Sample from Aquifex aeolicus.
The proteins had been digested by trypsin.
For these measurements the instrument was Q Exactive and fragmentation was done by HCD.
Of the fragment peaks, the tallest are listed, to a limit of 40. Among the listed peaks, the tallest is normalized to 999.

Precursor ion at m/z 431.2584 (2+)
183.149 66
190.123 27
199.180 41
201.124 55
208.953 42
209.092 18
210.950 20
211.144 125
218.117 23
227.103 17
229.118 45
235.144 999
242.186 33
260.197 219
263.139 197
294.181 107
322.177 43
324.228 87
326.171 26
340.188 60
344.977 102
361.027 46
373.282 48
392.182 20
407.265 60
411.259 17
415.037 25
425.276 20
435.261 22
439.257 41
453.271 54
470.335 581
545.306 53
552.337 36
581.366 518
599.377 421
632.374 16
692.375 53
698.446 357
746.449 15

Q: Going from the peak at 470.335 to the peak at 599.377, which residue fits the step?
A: That is a gap of 129.042, so it matches glutamate (E) (residue mass 129.043).

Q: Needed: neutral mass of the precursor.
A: In daltons, 860.502, from (m/z − 1.00728) × 2.

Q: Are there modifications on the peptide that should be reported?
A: Nope.

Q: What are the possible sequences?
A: {"YVEPLLK": 0.99}

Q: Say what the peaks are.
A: internal-PL-CO 183.149, internal-VE-CO 201.124, internal-EP-H2O 209.092, internal-PL 211.144, internal-EP 227.103, internal-VE 229.118, a2 235.144, y2-H2O 242.186, y2 260.197, b2 263.139, internal-EPL-H2O 322.177, internal-PLL 324.228, internal-VEP 326.171, internal-EPL 340.188, y3 373.282, b3 392.182, internal-VEPL 439.257, internal-EPLL 453.271, y4 470.335, y5-H2O 581.366, y5 599.377, y6 698.446

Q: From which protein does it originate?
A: C-terminal fumarate hydratase, class I (fumX, O67590), residues 87 to 93.

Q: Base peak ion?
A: m/z: 235.144 | Ion: a2 | Description: the first 2 residues (YV), charge 1+, minus CO